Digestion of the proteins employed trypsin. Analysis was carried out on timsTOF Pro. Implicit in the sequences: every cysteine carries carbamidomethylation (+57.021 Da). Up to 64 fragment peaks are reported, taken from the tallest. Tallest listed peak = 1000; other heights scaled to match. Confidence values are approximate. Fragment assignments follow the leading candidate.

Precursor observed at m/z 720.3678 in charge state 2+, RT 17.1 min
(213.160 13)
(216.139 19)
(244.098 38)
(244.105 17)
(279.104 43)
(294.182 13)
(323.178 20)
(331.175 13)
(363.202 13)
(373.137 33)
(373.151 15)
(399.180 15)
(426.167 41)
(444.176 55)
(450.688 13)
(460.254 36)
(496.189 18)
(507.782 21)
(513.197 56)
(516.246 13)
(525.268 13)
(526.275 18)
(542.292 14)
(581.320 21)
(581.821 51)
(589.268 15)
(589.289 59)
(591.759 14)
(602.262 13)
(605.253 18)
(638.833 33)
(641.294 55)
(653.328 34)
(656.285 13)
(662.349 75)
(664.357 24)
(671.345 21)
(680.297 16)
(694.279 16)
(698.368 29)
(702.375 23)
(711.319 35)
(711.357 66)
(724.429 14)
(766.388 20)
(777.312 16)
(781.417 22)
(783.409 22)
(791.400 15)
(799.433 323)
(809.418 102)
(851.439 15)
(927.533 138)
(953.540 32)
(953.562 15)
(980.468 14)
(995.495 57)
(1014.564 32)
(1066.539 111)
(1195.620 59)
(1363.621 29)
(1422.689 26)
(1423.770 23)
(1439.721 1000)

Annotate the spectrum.
| m/z | ion |
|---|---|
| 460.25 | y(4) |
| 589.29 | y(5) |
| 702.38 | y(6) |
| 799.43 | y(7) |
| 927.53 | y(8) |
| 1014.56 | y(9) |
| 507.78 | y(9)(2+) |
| 581.32 | y(10)(2+) |
| 638.83 | y(11)(2+) |
| 426.17 | b(3) |
| 513.20 | b(4) |
| 641.29 | b(5) |
| 851.44 | b(7) |
| 980.47 | b(8) |
| 781.42 | y(7)-H2O |
| 711.36 | precursor-H2O(2+) |
| 1439.72 | precursor |
| 363.20 | internal-FSK |
| 525.27 | internal-PLEGQ |
| 653.33 | internal-PLEGQQ |

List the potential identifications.
YDFSKPLEGQQK [99%]